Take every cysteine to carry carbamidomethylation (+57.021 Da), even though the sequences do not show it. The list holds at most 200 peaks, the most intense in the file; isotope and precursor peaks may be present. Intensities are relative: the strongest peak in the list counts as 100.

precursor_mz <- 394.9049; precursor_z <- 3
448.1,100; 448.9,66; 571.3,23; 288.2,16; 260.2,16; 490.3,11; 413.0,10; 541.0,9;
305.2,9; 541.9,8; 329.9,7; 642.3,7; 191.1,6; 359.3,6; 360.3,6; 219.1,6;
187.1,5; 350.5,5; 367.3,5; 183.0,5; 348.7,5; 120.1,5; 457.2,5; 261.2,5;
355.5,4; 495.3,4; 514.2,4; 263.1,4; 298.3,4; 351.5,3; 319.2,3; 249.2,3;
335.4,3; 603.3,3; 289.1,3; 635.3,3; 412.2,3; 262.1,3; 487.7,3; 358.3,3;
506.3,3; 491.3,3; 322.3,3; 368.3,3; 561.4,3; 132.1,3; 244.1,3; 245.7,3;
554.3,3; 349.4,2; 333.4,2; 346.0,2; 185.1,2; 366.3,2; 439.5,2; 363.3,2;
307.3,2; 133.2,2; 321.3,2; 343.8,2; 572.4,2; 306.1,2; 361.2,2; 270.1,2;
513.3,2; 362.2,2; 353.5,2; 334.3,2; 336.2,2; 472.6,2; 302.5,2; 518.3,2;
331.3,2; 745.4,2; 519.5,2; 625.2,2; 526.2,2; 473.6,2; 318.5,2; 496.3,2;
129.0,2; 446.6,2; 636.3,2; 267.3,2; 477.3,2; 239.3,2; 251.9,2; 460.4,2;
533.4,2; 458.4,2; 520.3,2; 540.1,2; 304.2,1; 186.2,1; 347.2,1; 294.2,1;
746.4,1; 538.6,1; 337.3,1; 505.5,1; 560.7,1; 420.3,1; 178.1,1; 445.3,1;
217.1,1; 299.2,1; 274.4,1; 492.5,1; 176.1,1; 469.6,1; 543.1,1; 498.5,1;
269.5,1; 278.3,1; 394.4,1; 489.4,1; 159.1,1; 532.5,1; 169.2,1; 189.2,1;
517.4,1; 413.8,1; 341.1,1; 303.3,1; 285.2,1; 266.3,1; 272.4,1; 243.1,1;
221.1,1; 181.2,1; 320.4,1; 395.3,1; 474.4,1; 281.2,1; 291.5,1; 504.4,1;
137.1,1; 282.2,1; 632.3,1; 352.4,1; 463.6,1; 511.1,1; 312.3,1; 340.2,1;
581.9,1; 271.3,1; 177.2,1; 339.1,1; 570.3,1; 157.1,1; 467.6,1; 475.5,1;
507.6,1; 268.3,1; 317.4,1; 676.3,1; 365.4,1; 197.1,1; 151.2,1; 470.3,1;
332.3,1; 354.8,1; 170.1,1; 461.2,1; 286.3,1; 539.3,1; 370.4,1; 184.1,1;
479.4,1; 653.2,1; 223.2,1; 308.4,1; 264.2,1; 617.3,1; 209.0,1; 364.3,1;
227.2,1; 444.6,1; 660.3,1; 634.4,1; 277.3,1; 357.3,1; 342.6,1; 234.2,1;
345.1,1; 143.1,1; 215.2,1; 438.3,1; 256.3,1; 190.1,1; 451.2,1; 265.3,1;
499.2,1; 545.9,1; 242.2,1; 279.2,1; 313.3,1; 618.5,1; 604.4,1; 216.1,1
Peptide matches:
  TWAGK[Label:2H(4)]EELLK[Label:2H(4)] (95%)
Mods: a SILAC label on K5 and a SILAC label on K10; Precursor mass error: +2.8 ppm; Share of listed intensity explained: 25%; Backbone bonds with an ion: 5 of 9; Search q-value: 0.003; Taxon: Homo sapiens; Precursor neutral mass: 1181.693 Da
Peak assignments:
y4: 506.3
y5: 635.3
y7(2+): 413.0
y8(2+): 448.1
y9(2+): 541.0
b2: 288.2
a2: 260.2

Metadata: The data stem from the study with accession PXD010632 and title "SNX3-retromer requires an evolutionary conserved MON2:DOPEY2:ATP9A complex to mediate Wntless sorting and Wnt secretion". The biological material was derived from Homo sapiens. Recorded for this sample: strain: RPE-1; material: cell lysate; extract: GFP nanotrap immunoprecipitation; silac channels: GFP (light), GFP-SNX3 (medium), GFP-SNX12 (heavy). For digestion, trypsin was used. Acquisition: CID on LTQ Orbitrap Velos. Fragment tolerance: 0.5 m/z.